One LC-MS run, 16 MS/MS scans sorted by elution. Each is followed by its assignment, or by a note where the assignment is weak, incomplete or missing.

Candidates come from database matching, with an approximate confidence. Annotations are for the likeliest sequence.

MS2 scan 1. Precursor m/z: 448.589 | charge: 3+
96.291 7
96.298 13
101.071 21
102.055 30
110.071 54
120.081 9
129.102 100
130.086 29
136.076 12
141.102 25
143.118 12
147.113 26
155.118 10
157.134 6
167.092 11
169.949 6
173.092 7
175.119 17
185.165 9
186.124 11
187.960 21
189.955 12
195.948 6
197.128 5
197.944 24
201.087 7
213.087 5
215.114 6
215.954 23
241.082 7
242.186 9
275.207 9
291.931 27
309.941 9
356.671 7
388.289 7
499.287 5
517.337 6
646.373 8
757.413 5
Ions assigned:
| m/z | ion |
|---|---|
| 101.071 | immonium Q |
| 102.055 | immonium E |
| 129.102 | y1-18 |
| 130.086 | y1-17 |
| 141.102 | b2-18^2 |
| 147.113 | y1 |
| 186.124 | b1 |
| 275.207 | y2 |
| 388.289 | y3 |
| 499.287 | b4 |
| 517.337 | y4 |
| 646.373 | y5 |
| 757.413 | y6-17 |
ID: (+57.02)-KLAEAQEELKK, probability 0.50; or KLAE(+57.02)AQEELKK, probability 0.10; or K(+57.02)LAEAQEELKK, probability 0.05

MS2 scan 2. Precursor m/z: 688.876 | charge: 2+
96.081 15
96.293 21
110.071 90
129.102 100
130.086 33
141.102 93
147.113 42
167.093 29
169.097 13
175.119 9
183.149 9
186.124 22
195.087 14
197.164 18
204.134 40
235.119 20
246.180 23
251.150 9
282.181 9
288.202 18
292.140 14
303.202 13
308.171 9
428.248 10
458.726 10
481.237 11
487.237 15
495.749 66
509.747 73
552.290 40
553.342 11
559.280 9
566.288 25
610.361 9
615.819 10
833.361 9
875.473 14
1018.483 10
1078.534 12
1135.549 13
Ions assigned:
| m/z | ion |
|---|---|
| 110.071 | immonium H |
| 129.102 | y1-18 |
| 130.086 | y1-17 |
| 147.113 | y1 |
| 246.180 | y2 |
| 282.181 | b2-17 |
| 308.171 | internal GHL |
| 428.248 | b3 |
| 509.747 | b8^2 |
| 553.342 | y5 |
| 559.280 | b4 |
| 566.288 | b9^2 |
| 615.819 | b10^2 |
| 1018.483 | b8 |
| 1078.534 | y9 |
ID: K(+57.02)LEMHQGHLVK, probability 0.45; or (+57.02)-KLEMHQGHLVK, probability 0.20; or KLEMHQGH(+57.02)LVK, probability 0.10

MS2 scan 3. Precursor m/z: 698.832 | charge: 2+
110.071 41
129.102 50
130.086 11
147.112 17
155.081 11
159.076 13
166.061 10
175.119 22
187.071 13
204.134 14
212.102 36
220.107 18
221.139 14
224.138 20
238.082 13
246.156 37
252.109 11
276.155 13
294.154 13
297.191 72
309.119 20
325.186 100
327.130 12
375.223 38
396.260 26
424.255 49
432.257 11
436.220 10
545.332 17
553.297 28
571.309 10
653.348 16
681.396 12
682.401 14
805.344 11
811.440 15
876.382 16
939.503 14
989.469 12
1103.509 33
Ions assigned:
| m/z | ion |
|---|---|
| 110.071 | immonium H |
| 175.119 | y1 |
| 246.156 | y2 |
| 294.154 | b2 |
| 805.344 | y6 |
| 876.382 | y7 |
| 989.469 | y8 |
| 1103.509 | y9 |
ID: VH(+57.02)NLAWEEDAR, probability 0.45; or (+57.02)-VHNLAWEEDAR, probability 0.25

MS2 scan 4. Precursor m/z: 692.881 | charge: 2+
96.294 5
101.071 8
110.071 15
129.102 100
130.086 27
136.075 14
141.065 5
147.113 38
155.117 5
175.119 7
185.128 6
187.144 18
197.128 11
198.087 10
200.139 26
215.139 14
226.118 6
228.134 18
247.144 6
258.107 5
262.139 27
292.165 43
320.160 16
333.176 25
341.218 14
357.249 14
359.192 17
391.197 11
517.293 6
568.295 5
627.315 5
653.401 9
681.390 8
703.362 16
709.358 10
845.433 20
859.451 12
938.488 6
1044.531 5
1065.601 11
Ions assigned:
| m/z | ion |
|---|---|
| 101.071 | immonium Q |
| 110.071 | immonium H |
| 129.102 | a1 |
| 130.086 | y1-17 |
| 136.075 | immonium Y |
| 147.113 | y1 |
| 292.165 | a2 |
| 320.160 | b2 |
| 357.249 | y3 |
| 391.197 | b3 |
| 1065.601 | y10 |
ID: (+57.02)-VYAAQSTHLPLK, probability 0.35

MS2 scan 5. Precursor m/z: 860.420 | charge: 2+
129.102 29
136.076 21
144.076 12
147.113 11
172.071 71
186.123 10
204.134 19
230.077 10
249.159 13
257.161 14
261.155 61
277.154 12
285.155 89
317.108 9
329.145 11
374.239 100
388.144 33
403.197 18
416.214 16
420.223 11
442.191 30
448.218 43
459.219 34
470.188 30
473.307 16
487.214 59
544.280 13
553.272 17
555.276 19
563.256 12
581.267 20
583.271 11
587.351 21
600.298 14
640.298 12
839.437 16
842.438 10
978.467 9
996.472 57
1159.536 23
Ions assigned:
| m/z | ion |
|---|---|
| 129.102 | y1-18 |
| 136.076 | immonium Y |
| 144.076 | a2 |
| 147.113 | y1 |
| 172.071 | b2 |
| 186.123 | y2-18 |
| 204.134 | y2 |
| 249.159 | internal IY-28 |
| 257.161 | a3 |
| 277.154 | internal IY |
| 285.155 | b3 |
| 416.214 | y4 |
| 420.223 | a4 |
| 448.218 | b4 |
| 553.272 | y5 |
| 581.267 | internal PSTASH |
| 640.298 | y6 |
| 978.467 | y10-18 |
| 996.472 | y10 |
| 1159.536 | y11 |
ID: (+57.02)-GGIYLYPSTASHPDGK, probability 0.70

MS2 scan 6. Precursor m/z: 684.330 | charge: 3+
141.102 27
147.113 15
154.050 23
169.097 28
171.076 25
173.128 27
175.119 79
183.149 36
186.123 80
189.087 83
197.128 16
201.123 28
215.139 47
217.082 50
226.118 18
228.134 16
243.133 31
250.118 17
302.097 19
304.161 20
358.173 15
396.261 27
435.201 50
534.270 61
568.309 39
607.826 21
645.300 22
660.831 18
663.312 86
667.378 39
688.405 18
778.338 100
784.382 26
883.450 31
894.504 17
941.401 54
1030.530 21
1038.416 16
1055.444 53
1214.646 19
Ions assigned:
| m/z | ion |
|---|---|
| 175.119 | y1 |
| 189.087 | a2 |
| 217.082 | b2 |
| 228.134 | internal LN |
| 304.161 | y2 |
| 358.173 | internal K(+57.02)GD |
| 396.261 | internal PIK(+57.02) |
| 435.201 | y3 |
| 534.270 | y4 |
| 568.309 | internal PIK(+57.02)GD |
| 645.300 | y5-18 |
| 663.312 | y5 |
| 667.378 | internal PIK(+57.02)GDV |
| 778.338 | y6 |
| 784.382 | b7 |
| 883.450 | b8 |
| 941.401 | y7 |
| 1038.416 | y8-17 |
| 1055.444 | y8 |
ID: SEPIK(+57.02)GDVLNYDEVMER, probability 0.30; or (+57.02)-SEPIKGDVLNYDEVMER, probability 0.25; or SEPIKGD(+57.02)VLNYDEVMER, probability 0.15

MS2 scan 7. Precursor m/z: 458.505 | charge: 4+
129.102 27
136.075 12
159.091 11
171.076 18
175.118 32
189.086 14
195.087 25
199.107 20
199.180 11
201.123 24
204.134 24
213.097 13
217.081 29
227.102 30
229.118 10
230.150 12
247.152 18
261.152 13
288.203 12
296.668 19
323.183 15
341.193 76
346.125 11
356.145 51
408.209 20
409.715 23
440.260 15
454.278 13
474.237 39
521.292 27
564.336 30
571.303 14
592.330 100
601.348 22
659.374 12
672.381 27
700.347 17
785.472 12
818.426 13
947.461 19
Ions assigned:
| m/z | ion |
|---|---|
| 129.102 | y1-18 |
| 195.087 | internal HG |
| 199.107 | internal PE-28 |
| 201.123 | y5^3 |
| 204.134 | y2 |
| 227.102 | internal PE |
| 229.118 | internal EV |
| 261.152 | b4^2 |
| 296.668 | b5^2 |
| 323.183 | y3-18 |
| 341.193 | y3 |
| 356.145 | internal PEE |
| 408.209 | b3 |
| 409.715 | b7^2 |
| 454.278 | y4 |
| 474.237 | b8^2 |
| 521.292 | b4 |
| 564.336 | a5 |
| 571.303 | b10-18^2 |
| 592.330 | b5 |
| 601.348 | y5 |
| 672.381 | y6 |
| 785.472 | y7 |
| 818.426 | b7 |
| 947.461 | b8 |
ID: (+57.02)-RHGLAPEEVLAFIHGK, probability 0.60; or RH(+57.02)GLAPEEVLAFIHGK, probability 0.15

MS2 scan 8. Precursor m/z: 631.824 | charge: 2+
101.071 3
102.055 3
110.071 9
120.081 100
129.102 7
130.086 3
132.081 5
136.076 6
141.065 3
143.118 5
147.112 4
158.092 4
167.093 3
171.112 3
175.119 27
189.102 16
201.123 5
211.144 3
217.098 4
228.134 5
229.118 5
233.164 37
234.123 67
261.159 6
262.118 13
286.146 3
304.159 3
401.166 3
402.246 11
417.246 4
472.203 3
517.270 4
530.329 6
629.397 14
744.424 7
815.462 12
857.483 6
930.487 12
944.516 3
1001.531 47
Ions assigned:
| m/z | ion |
|---|---|
| 102.055 | immonium E |
| 120.081 | immonium F |
| 158.092 | y1-17 |
| 175.119 | y1 |
| 234.123 | a2 |
| 262.118 | b2 |
| 304.159 | y2 |
| 401.166 | internal DADV |
| 417.246 | y3 |
| 530.329 | y4 |
| 629.397 | y5 |
| 744.424 | y6 |
| 815.462 | y7 |
| 930.487 | y8 |
| 1001.531 | y9 |
ID: (+57.02)-GFADADVIIER, probability 0.65

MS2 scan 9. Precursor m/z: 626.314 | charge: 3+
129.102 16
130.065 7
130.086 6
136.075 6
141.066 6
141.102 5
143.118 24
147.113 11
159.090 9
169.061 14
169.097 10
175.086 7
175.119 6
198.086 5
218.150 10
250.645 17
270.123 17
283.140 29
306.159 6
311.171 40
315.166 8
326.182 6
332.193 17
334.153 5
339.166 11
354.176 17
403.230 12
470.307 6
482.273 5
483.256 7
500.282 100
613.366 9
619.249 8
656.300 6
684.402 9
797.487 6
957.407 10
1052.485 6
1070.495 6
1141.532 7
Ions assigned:
| m/z | ion |
|---|---|
| 129.102 | y1-18 |
| 130.086 | y1-17 |
| 141.102 | internal PA-28 |
| 147.113 | y1 |
| 159.090 | immonium W |
| 169.097 | internal PA |
| 218.150 | y2 |
| 250.645 | y5^2 |
| 283.140 | internal PAN |
| 306.159 | internal FW-28 |
| 315.166 | y3-17 |
| 332.193 | y3 |
| 334.153 | internal FW |
| 354.176 | internal PANA |
| 403.230 | y4 |
| 483.256 | y5-17 |
| 500.282 | y5 |
| 613.366 | y6 |
| 684.402 | y7 |
| 797.487 | y8 |
ID: (+57.02)-EGGIFWMDSLAIPANAK, probability 0.20; or EGGIFWM(+57.02)DSLAIPANAK, probability 0.15; or EGGIFWMD(+57.02)SLAIPANAK, probability 0.15

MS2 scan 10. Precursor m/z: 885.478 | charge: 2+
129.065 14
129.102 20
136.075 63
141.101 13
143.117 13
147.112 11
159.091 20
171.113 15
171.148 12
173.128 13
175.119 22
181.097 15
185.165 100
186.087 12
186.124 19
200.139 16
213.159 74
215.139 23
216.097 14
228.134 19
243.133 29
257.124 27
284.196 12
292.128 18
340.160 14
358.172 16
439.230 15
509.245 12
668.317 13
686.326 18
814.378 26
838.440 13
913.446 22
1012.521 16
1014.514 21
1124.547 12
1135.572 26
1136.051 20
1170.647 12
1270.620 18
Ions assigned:
| m/z | ion |
|---|---|
| 175.119 | y1 |
| 340.160 | b3-18 |
| 358.172 | b3 |
| 1170.647 | y11 |
ID: K(+57.02)GDEIAAVVLQVDAER, probability 0.20; or KGD(+57.02)EIAAVVLQVDAER, probability 0.15

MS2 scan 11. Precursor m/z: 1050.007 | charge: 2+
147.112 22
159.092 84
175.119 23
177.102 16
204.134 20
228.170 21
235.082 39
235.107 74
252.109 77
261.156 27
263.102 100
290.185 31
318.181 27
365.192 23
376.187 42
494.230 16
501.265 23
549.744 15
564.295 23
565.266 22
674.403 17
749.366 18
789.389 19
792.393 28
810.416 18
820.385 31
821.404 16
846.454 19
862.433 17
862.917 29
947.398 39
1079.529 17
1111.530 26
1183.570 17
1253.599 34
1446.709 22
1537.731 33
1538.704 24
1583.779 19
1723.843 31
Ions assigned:
| m/z | ion |
|---|---|
| 147.112 | y1 |
| 159.092 | immonium W |
| 235.107 | a2 |
| 261.156 | y2 |
| 263.102 | b2 |
| 376.187 | b3 |
| 789.389 | y7 |
| 862.433 | y16^2 |
| 1111.530 | y9 |
| 1253.599 | y11 |
| 1537.731 | y15 |
| 1723.843 | y16 |
ID: DFLWGGAVAAH(+57.02)QVEGGWNK, probability 0.40

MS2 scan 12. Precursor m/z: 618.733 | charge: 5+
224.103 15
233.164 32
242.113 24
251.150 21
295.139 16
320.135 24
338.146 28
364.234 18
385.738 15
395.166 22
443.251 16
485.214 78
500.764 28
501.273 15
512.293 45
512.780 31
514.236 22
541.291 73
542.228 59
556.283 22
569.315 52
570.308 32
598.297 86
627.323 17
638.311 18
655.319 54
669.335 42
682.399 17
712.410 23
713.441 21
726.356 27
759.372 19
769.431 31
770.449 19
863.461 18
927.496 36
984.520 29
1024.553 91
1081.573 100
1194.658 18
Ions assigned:
| m/z | ion |
|---|---|
| 224.103 | internal PGS-18 |
| 242.113 | internal PGS |
| 251.150 | internal IH |
| 320.135 | b3-18 |
| 338.146 | b3 |
| 364.234 | internal IHL |
| 485.214 | b4 |
| 541.291 | y10^2 |
| 569.315 | y4 |
| 598.297 | b5 |
| 669.335 | b6 |
| 682.399 | y5 |
| 769.431 | y6 |
| 927.496 | y8 |
| 984.520 | y9 |
| 1081.573 | y10 |
| 1194.658 | y11 |
ID: HAEFLAQDDGVIHLLHVLPGSASLSLH(+57.02)R, probability 0.35

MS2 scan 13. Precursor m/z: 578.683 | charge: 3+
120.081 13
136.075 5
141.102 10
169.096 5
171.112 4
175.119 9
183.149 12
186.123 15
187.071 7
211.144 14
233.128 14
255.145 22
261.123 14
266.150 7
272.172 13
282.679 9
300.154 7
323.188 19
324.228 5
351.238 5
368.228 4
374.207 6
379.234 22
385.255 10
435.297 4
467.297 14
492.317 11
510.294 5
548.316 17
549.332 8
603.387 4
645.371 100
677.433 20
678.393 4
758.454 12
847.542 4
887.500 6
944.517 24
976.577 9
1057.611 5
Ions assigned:
| m/z | ion |
|---|---|
| 136.075 | immonium Y |
| 141.102 | b2-18^2 |
| 169.096 | internal PA |
| 171.112 | internal IG |
| 175.119 | y1 |
| 183.149 | internal LP-28 |
| 186.123 | b1 |
| 187.071 | internal GE |
| 211.144 | internal LP |
| 233.128 | internal PY-28 |
| 255.145 | y2-17 |
| 261.123 | internal PY |
| 266.150 | y4-17^2 |
| 272.172 | y2 |
| 282.679 | b5^2 |
| 300.154 | internal IGE |
| 323.188 | y5^2 |
| 324.228 | internal PLI |
| 368.228 | y3-17 |
| 374.207 | internal LPY |
| 379.234 | b3-17 |
| 385.255 | y3 |
| 467.297 | b4 |
| 492.317 | internal PAPLI |
| 510.294 | internal PLIGE |
| 548.316 | y4 |
| 645.371 | y5 |
| 677.433 | b6 |
| 758.454 | y6 |
| 847.542 | b8 |
| 887.500 | y7 |
| 944.517 | y8 |
| 976.577 | b9 |
| 1057.611 | y9 |
ID: (+57.02)-KLPAPLIGELPYLPR, probability 0.90

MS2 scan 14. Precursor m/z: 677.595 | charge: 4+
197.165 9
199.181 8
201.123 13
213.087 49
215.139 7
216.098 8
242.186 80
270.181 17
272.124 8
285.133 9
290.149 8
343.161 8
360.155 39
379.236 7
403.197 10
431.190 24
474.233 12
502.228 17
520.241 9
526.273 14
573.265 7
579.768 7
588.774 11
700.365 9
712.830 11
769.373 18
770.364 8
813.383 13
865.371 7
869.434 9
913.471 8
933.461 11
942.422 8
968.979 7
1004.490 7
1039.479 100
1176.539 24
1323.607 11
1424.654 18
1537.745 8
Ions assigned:
| m/z | ion |
|---|---|
| 201.123 | internal SI |
| 213.087 | internal PD |
| 215.139 | internal IT |
| 216.098 | internal GAS |
| 242.186 | a2 |
| 270.181 | b2 |
| 285.133 | internal FH |
| 290.149 | y2 |
| 360.155 | internal PDF |
| 431.190 | internal PDFA |
| 502.228 | internal PDFAA |
| 520.241 | y9^2 |
| 526.273 | y4 |
| 573.265 | internal PDFAAA |
| 579.768 | y10-18^2 |
| 588.774 | y10^2 |
| 700.365 | b6 |
| 712.830 | y12^2 |
| 769.373 | y13^2 |
| 813.383 | y7 |
| 869.434 | y15^2 |
| 933.461 | y17^2 |
| 942.422 | y8 |
| 968.979 | y18^2 |
| 1004.490 | y19^2 |
| 1039.479 | y9 |
| 1176.539 | y10 |
| 1323.607 | y11 |
| 1424.654 | y12 |
| 1537.745 | y13 |
ID: (+57.02)-IVPDFAAAGASIITFHPEASEHVDR, probability 0.65

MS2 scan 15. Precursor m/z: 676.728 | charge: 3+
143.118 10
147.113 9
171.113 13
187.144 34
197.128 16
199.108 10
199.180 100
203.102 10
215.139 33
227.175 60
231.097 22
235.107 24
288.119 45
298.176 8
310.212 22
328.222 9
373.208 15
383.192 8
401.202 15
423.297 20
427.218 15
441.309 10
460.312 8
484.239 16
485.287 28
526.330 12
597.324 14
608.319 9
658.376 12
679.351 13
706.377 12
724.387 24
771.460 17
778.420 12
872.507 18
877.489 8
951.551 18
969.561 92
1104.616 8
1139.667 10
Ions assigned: -
ID: none found

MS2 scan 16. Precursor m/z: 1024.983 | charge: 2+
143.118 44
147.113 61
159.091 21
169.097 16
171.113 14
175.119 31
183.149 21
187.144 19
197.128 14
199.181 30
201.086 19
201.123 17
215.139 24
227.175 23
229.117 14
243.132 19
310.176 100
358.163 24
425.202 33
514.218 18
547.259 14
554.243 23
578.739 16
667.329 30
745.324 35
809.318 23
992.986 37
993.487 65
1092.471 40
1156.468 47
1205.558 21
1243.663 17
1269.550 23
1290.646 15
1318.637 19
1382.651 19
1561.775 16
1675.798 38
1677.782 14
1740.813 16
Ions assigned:
| m/z | ion |
|---|---|
| 147.113 | y1 |
| 310.176 | y2 |
| 358.163 | internal LED |
| 425.202 | y3 |
| 514.218 | b8^2 |
| 547.259 | b4 |
| 554.243 | y4 |
| 578.739 | b9^2 |
| 667.329 | y5 |
| 745.324 | b6-64 |
| 809.318 | b6 |
| 992.986 | parent-64^2 |
| 993.487 | parent-64^2 isotope |
| 1092.471 | b9-64 |
| 1156.468 | b9 |
| 1205.558 | b10-64 |
| 1269.550 | b10 |
| 1318.637 | b11-64 |
| 1382.651 | b11 |
| 1675.798 | b14-64 |
ID: (+57.02)-RGFEM(+15.99)DFAELLLEDYK, probability 0.65

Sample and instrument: The sample was taken from Escherichia coli. Protease used: trypsin. Instrument: Q Exactive; fragmentation: HCD.